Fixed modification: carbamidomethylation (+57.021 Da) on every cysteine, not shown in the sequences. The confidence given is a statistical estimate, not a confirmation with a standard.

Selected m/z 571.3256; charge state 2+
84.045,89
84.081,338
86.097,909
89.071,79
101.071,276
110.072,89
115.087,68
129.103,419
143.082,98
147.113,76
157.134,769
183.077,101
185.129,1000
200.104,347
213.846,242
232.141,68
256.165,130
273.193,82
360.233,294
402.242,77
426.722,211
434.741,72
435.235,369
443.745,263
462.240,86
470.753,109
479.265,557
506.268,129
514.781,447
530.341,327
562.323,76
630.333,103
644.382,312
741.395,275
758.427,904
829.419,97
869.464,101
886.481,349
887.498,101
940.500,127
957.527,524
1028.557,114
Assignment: LAAQNNGIGRK
How sure: 0.99
Mods: none
Chemical formula: C47H84N18O15
Calculated mass: 1140.6364 Da
Precursor error: +0.3 ppm
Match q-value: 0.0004
Observed mass: 1140.637 Da
Order not shown by the fragments: G7-I8, G9-R10
Assignments: 147.113 is y1, 360.233 is y3, 530.341 is y5, 644.382 is y6, 758.427 is y7, 886.481 is y8, 443.745 is y8^2+, 957.527 is y9, 479.265 is y9^2+, 1028.557 is y10, 514.781 is y10^2+, 185.129 is b2, 256.165 is b3, 129.103 is y1-H2O, 741.395 is y7-NH3, 869.464 is y8-NH3, 435.235 is y8-NH3^2+, 940.500 is y9-NH3, 470.753 is y9-NH3^2+, 506.268 is y10-NH3^2+, 157.134 is a2, 562.323 is precursor-H2O^2+, 115.087 is int AA-CO, 143.082 is int AA, 200.104 is int AQ, 84.045 is immonium Q-NH3, 84.081 is immonium K-NH3, 86.097 is immonium L/I, 101.071 is immonium Q

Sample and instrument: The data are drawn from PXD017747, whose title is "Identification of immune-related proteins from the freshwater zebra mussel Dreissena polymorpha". Sample origin: Dreissena polymorpha. Peptides were generated by digestion with trypsin. Measured on Q Exactive HF.